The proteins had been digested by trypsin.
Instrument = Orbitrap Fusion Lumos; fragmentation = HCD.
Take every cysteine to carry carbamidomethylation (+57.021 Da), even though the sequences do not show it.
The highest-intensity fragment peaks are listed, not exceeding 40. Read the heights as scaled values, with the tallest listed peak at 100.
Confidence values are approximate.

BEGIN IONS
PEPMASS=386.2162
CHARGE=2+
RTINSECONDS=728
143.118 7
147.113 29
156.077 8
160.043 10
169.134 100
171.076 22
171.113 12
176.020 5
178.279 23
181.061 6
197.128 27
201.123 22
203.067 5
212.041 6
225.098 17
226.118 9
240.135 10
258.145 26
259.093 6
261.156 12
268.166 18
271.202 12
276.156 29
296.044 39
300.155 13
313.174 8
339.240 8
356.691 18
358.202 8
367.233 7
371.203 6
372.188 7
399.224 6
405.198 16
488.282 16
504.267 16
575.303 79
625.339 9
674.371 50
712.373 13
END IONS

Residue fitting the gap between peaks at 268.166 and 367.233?
The difference is 99.067, which corresponds to valine (V), residue mass 99.068.

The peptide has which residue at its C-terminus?
K, lysine.

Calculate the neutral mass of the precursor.
The neutral mass is 770.418 Da, from (m/z − 1.00728) × 2.

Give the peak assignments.
147.113 = y(1)+ +K, 276.156 = y(2)+ +E, 405.198 = y(3)+ +E, 504.267 = y(4)+ +V, 575.303 = y(5)+ +A, 674.371 = y(6)+ +V, 197.128 = b(2)+ +PV, 268.166 = b(3)+ +A, 367.233 = b(4)+ +V, 258.145 = y(2)-H2O+, 169.134 = a(2)+, 339.240 = a(4)+, 143.118 = internal-VA-CO, 171.113 = internal-VA, 259.093 = internal-EE, 300.155 = internal-AVE, 399.224 = internal-VAVE

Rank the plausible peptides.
{"PVAVEEK": 0.99}